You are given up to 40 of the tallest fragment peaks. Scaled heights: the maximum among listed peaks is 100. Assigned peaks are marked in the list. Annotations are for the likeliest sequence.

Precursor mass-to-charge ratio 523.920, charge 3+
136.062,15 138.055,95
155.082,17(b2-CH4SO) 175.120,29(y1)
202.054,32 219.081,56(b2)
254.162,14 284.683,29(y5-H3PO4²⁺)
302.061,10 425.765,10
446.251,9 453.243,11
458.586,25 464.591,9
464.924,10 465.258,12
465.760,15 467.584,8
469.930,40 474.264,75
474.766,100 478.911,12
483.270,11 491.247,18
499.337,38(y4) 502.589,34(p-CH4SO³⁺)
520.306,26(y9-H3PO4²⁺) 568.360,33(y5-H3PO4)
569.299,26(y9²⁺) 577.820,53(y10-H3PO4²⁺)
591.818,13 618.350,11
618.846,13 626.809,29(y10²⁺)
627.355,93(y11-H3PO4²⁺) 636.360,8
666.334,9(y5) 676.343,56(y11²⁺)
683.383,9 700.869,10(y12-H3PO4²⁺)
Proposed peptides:
- AM[Oxidation]VDSQQKS[Phospho]PVKR [99%]
Modifications: oxidation on M2 and phosphorylation on S9; Matched intensity: 48%; Backbone bonds with an ion: 6 of 12; Observed mass: 1568.738 Da

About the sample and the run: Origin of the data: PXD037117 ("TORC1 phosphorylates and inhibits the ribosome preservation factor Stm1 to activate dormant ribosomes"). Organisms in this study: Saccharomyces cerevisiae and Homo sapiens. Conditions of this sample: extract: phosphopeptides (Fe(III)-IMAC enrichment). The instrument was Orbitrap Fusion Lumos.